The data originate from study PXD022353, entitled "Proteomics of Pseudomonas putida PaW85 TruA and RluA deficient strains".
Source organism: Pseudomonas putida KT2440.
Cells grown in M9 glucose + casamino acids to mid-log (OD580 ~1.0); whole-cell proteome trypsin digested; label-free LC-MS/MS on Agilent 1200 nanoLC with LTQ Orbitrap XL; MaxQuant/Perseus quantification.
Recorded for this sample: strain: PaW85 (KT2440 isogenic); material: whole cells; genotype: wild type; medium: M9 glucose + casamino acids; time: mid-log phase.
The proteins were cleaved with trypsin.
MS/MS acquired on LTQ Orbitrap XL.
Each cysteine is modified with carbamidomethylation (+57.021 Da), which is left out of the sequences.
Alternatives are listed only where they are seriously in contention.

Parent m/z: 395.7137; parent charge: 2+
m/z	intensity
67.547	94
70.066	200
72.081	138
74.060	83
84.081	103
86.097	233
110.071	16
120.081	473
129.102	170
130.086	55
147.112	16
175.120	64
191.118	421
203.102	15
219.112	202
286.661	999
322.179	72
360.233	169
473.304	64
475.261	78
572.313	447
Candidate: FAPDGKR
Chance of being right: 99%
Competing matches: none
Modifications: none; Molecular formula: C35H55N11O10; Theoretical neutral mass: 789.4133 Da; Precursor mass error: -0.6 ppm; Explained intensity: 78%; Cleavages seen: 5 of 6; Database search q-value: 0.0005; Observed mass: 789.413 Da; Order not shown by the fragments: G5-K6
Peak labels:
67.547	94	?
70.066	200	Imm-P
72.081	138	?
74.060	83	?
84.081	103	Imm-K-NH3
86.097	233	?
110.071	16	?
120.081	473	Imm-F
129.102	170	?
130.086	55	?
147.112	16	?
175.120	64	y1
191.118	421	a2
203.102	15	?
219.112	202	b2
286.661	999	y5 2+
322.179	72	y6 2+
360.233	169	y3
473.304	64	?
475.261	78	y4
572.313	447	y5